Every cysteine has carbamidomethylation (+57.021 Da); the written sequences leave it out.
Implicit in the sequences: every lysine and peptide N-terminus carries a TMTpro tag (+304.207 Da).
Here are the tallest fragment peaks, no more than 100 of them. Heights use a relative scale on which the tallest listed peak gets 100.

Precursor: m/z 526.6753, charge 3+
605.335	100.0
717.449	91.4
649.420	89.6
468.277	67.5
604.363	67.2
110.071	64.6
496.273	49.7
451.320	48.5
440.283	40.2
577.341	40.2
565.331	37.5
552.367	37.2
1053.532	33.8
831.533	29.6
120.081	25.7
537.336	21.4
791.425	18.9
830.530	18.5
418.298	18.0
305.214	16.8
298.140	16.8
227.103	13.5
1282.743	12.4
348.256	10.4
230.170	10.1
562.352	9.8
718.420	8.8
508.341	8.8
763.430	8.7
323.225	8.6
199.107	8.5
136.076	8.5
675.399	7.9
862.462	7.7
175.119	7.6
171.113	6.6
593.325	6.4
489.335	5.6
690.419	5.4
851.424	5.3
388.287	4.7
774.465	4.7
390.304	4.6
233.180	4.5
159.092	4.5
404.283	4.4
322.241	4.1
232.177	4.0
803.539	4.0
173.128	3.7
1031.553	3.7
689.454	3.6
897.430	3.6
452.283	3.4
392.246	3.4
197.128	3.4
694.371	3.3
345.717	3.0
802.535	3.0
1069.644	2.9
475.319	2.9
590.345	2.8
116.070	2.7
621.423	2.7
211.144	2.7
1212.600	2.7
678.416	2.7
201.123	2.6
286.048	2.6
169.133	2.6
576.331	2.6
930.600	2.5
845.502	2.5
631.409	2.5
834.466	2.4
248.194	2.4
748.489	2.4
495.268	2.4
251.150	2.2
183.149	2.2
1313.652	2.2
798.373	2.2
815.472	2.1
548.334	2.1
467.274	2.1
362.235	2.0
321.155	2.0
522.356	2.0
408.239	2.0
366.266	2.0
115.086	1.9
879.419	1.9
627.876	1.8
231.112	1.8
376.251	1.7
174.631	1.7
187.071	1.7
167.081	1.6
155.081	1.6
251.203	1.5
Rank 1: LADLLVPTK, very strong
Modified residues: only the fixed ones; Elemental formula: C61[13C]14H130N12[15N]4O19; Calculated mass: 1577.0049 Da; Explained intensity: 32%; Backbone bonds with an ion: 8 of 8; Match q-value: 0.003; Species: Rattus norvegicus; Measured neutral mass: 1577.004 Da; Termini: one end was not made by the enzyme; Residues the ladder does not order: none
Marked peaks:
- 717.45: b4+
- 649.42: y3+
- 604.36: b3+
- 451.32: y1+
- 552.37: y2+
- 830.53: b5+
- 418.30: b1+
- 305.21: intact tag
- 489.34: b2+
- 390.30: a1+
- 689.45: a4+
- 802.54: a5+
- 631.41: y3-H2O+
- 748.49: y4+

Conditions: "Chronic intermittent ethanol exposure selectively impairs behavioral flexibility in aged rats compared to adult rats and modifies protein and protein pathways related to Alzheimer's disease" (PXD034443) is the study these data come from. The biological material was derived from Rattus norvegicus. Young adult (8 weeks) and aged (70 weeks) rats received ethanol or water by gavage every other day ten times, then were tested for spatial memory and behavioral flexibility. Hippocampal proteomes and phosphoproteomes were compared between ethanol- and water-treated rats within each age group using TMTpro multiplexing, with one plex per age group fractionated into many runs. Sample conditions: material: hippocampus; time: aged (70 weeks old at start); tmt mix: ethanol gavage and water gavage rats; fraction: 19. The protein sample was treated with trypsin for digestion. Note that the instrument was Q Exactive HF.